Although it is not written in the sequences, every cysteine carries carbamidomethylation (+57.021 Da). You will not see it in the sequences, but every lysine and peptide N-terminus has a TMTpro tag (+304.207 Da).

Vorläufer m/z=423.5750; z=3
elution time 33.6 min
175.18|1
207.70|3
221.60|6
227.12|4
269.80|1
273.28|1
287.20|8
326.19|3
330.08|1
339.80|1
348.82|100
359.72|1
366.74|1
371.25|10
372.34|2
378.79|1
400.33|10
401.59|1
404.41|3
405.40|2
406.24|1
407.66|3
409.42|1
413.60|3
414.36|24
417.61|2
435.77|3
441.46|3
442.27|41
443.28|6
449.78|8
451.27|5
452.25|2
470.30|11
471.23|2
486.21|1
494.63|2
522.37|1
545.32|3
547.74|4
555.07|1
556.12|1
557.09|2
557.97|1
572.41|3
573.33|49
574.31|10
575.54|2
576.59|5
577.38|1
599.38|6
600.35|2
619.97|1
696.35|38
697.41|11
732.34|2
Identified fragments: 371.25 [y3]; 470.30 [y4]; 599.38 [y5]; 696.35 [y6]; 348.82 [y6++]; 442.27 [b1]; 221.60 [b1++]; 573.33 [b2]; 287.20 [b2++]; 400.33 [b4++]; 449.78 [b5++]; 547.74 [b7++]; 545.32 [a2]; 414.36 [y7++ or a1]; 372.34 [y3 isotope]; 443.28 [b1 isotope]; 471.23 [y4 isotope]; 574.31 [b2 isotope]; 600.35 [y5 isotope]; 697.41 [y6 isotope]
Ranking:
1. HMPEVPVR, firm, 99%
Molecular formula: C50[13C]7H94N14[15N]2O14S | Theoretical neutral mass: 1267.7032 Da | Cleavages seen: 6 of 7 | Neutral mass: 1267.703 Da | Residues whose order the peaks leave open: P6-V7

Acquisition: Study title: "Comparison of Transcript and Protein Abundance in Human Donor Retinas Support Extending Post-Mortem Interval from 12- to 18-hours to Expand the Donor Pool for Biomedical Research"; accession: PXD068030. Sample origin: Homo sapiens. The sample: material: retina (macular punch inferior to fovea); mixed in multiplex: post-mortem interval 12 h and 18 h, 7 donors; fraction: high pH fraction 21% acetonitrile. Enzyme used for proteolysis: trypsin. Spectra were recorded on Orbitrap Eclipse using CID fragmentation. Expect fragment mass errors of up to 0.5 m/z.